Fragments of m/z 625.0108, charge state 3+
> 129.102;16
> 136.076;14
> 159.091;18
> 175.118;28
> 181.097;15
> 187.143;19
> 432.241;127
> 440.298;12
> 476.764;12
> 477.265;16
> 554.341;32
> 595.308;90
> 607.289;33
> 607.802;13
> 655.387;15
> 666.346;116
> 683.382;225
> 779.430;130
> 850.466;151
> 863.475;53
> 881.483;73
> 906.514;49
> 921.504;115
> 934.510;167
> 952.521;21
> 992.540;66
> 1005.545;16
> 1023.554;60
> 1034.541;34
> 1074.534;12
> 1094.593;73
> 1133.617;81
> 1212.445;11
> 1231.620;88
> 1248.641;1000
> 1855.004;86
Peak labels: y4+ at 432.241; y5+ at 595.308; y6+ at 666.346; y7+ at 779.430; y8+ at 850.466; y9+ at 921.504; y10+ at 992.540; b3+ at 440.298; b4+ at 554.341; b5+ at 683.382; b7+ at 881.483; b8+ at 952.521; b8++ at 476.764; b9+ at 1023.554; b10+ at 1094.593; y1-H2O+ at 129.102; b7-H2O+ at 863.475; b8-H2O+ at 934.510; b9-H2O+ at 1005.545; a5+ at 655.387; Y immonium at 136.076
Ranking:
1) [+57.0215]-RIINEPTAAAIAYGLDK 40%
2) [+57.0215]-RIINEPTAAALAYGLDK 30%
The I/L forms fit the peaks equally well.
Measured neutral mass: 1872.011 Da

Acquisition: The protease used was trypsin. Run on Orbitrap Fusion Lumos. Fragments with a clear isotope pattern were recalculated as singly charged ions.